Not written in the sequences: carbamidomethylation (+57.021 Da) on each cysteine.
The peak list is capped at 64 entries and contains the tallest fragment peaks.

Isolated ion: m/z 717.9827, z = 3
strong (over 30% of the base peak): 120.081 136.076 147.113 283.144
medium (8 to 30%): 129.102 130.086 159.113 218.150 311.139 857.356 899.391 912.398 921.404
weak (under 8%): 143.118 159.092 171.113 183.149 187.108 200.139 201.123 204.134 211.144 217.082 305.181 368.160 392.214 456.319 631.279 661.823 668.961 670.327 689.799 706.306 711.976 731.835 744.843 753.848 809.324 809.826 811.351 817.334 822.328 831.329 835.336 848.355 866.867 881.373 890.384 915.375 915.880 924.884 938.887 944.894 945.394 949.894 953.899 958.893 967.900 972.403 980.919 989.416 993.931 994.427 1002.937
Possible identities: no confident match
Precursor neutral mass: 2150.926 Da

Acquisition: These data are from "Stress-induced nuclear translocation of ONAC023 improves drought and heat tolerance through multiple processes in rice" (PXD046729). Organism of origin: Oryza sativa. Conditions of this sample: strain: Zhonghua 11 (japonica); material: seedlings; extract: anti-FLAG immunoprecipitation, in-gel trypsin digest. The instrument used was LTQ Orbitrap Velos.